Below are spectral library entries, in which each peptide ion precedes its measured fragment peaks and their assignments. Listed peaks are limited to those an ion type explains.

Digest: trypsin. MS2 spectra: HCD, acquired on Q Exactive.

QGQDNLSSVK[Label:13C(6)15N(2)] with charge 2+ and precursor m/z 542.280
101.072	62	a1
137.117	92	y1-H2O
155.127	80	y1
168.077	16	b2-H2O
169.061	20	b2-NH3
186.088	21	b2
254.195	22	y2
297.120	43	b3-NH3
341.228	22	y3
412.148	19	b4-NH3
428.260	100	y4
533.276	88	precursor-H2O^2
655.383	23	y6
770.405	16	y7
Confidence: 99%